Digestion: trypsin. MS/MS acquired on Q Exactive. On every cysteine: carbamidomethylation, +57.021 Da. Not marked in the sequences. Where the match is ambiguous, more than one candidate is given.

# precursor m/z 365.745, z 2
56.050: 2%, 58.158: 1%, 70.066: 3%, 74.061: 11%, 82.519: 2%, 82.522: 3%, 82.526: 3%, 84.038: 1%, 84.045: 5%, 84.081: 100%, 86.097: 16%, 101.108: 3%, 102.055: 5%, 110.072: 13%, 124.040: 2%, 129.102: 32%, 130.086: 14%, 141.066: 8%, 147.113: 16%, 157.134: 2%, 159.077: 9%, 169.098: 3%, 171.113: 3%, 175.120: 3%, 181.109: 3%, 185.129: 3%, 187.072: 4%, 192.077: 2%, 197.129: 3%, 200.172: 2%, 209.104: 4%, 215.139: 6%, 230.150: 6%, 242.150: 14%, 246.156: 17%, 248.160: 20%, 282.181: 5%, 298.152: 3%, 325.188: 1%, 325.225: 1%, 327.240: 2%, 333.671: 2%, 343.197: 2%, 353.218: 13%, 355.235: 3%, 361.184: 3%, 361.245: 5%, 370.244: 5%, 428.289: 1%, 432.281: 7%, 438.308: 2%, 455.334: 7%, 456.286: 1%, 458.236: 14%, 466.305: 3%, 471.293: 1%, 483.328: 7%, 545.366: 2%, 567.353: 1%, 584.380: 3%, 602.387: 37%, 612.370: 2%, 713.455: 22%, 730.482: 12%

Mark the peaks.
147.113 = y1 +K | 248.160 = y2 +T | 361.245 = y3 +I | 432.281 = y4 +A | 545.366 = y5 +L | 602.387 = y6 +G | 370.244 = b4 | 483.328 = b5 +I | 584.380 = b6 +T | 129.102 = y1-H2O | 130.086 = y1-NH3 | 230.150 = y2-H2O | 169.098 = b2-NH3 | 282.181 = b3-NH3 | 353.218 = b4-NH3 | 466.305 = b5-NH3 | 567.353 = b6-NH3 | 101.108 = a1 | 455.334 = a5 | 730.482 = prec | 242.150 = int(GLA) | 355.235 = int(GLAI) | 74.061 = imm. T | 84.081 = imm. K-NH3 | 86.097 = imm. L/I

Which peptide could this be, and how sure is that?
KGLAITK (almost certain)

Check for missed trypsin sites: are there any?
1, C-terminal to K1.